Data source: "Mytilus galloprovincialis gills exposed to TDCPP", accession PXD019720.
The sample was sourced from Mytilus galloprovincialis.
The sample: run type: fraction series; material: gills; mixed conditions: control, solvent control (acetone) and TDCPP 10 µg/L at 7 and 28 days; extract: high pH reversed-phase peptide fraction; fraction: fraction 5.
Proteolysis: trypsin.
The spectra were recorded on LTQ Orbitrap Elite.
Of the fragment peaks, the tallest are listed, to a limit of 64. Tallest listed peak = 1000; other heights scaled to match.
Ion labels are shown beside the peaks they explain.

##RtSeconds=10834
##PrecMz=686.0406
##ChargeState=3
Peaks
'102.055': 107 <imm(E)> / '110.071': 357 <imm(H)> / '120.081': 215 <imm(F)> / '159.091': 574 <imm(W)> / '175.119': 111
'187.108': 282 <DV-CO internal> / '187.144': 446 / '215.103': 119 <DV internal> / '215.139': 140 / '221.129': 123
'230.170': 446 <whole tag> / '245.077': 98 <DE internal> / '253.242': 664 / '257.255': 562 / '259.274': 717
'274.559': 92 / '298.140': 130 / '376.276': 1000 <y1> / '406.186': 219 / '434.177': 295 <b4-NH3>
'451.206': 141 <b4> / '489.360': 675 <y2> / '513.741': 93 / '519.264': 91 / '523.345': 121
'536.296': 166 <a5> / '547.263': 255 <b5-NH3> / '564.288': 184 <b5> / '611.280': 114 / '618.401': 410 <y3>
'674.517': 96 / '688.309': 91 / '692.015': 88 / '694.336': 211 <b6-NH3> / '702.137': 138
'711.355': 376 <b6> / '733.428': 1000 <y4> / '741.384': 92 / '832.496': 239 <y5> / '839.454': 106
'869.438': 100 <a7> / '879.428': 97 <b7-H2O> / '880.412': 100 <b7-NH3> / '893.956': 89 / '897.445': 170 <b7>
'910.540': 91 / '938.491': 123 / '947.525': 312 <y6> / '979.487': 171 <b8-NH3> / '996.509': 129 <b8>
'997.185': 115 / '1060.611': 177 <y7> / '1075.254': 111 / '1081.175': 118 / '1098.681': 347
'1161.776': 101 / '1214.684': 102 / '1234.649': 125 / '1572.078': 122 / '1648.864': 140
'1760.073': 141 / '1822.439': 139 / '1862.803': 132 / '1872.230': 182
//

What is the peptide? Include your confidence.
QGQHLFWVLDVDELK[TMT6plex]
Reliability: secure
Could also be: none

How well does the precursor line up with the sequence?
Calculated m/z: 686.0403; error: +0.4 ppm.

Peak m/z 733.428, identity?
The peak at m/z 733.428 is y4: the last 4 residues (DELK), charge 1+.